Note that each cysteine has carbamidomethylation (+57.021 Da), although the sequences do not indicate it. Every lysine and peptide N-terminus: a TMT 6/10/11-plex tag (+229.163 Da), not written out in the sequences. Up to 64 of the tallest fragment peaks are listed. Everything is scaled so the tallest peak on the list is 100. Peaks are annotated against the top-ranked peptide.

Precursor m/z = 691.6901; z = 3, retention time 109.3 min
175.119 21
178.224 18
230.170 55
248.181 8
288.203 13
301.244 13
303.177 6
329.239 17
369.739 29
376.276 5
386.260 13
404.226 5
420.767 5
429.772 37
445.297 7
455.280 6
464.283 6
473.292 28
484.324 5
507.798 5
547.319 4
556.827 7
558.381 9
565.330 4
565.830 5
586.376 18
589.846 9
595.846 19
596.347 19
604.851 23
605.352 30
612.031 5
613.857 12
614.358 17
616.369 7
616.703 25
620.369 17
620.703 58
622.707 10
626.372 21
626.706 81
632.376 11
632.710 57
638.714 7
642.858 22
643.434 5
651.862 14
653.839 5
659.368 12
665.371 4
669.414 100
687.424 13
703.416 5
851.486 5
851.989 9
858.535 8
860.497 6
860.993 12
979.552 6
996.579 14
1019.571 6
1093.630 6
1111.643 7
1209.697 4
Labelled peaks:
ion	m/z
y1 +R	175.119
y2 +Q	303.177
y3 +T	404.226
y5 +PK	858.535
y5++	429.772
y9++	653.839
b1 +V	329.239
b2 +G	386.260
b3 +S	473.292
b4 +L	586.376
y5-H2O++	420.767
y6-H3PO4++	464.283
y7-H3PO4++	507.798
y8-H3PO4	1111.643
y9-H3PO4++	604.851
b3-H2O	455.280
b5-H3PO4	669.414
a1	301.244
a3	445.297
a4	558.381
cleaved tag	230.170
y9-H3PO4++ M+1	605.352
First choice: VGSLT(ph)PPSS(ph)PKTQR
Conf.: 95%
Lower-ranked matches: none found
Modified residues: phosphorylation on T5 and phosphorylation on S9; Formula: C78[13C]8H149N21[15N]2O31P2; Calculated mass: 2072.0474 Da; Precursor mass error: +0.5 ppm; Intensity explained: 41%; Bonds covered: 9 of 13; Protein match: AP2-associated protein kinase 1 (Aak1, Q3UHJ0); Species: Mus musculus

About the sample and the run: The sample is from Mus musculus. Sample details: strain: mouse embryonic fibroblasts; material: cells; medium: 25 mM glucose medium; extract: Fe-NTA phosphopeptide enrichment; mixed genotypes: IRE1 knockout and IRE1 knockout with IRE1-HA re-expression. Proteolysis was carried out with trypsin. Recorded with HCD fragmentation (instrument: Orbitrap Fusion Lumos).